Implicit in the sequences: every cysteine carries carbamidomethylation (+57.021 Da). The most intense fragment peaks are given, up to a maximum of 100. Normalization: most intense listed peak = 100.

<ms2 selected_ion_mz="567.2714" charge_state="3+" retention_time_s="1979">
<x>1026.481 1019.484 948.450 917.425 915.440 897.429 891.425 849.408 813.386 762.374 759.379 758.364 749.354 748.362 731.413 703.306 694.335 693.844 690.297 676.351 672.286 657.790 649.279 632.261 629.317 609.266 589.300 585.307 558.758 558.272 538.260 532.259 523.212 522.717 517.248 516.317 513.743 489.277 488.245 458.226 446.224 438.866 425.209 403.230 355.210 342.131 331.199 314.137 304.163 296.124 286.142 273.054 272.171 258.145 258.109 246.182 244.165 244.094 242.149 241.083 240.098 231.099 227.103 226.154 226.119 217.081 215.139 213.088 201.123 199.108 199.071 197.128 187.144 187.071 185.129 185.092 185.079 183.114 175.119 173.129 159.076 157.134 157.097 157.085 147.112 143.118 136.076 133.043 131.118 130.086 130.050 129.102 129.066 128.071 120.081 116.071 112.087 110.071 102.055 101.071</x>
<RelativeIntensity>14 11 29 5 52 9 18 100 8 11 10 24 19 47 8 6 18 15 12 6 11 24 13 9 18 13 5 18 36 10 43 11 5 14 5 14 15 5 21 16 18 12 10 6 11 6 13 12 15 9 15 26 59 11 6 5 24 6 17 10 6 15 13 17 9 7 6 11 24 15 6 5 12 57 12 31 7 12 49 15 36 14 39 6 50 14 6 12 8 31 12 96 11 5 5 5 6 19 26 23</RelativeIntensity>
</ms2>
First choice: SPEETIQPKEDDSPK (very strong)
Mods: none
Formula: C71H114N18O30
Precursor mass error: -1.4 ppm
Explained intensity: 37%
Bond coverage: 10 of 14
Organism: Homo sapiens
Measured neutral mass: 1698.792 Da
Fragment matches: Imm-Q 101.071; Imm-E 102.055; y1-H2O 129.102; y1-NH3 130.086; y1 147.112; a2 157.097; b2 185.092; y2-H2O 226.154; y2 244.165; a3 286.142; b3-H2O 296.124; b3 314.137; y3 331.199; y4 446.224; y8(2+) 458.226; y9-NH3(2+) 513.743; y14(3+) 538.260; y11(2+) 629.317; y6-H2O 672.286; y6 690.297; y12(2+) 693.844; y13-H2O(2+) 749.354; y13(2+) 758.364; y8-H2O 897.429; y8 915.440; y9-NH3 1026.481

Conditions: The origin of the sample is Homo sapiens. The sample: material: ejaculated spermatozoa. Peptides were generated by digestion with trypsin. Acquired with HCD fragmentation.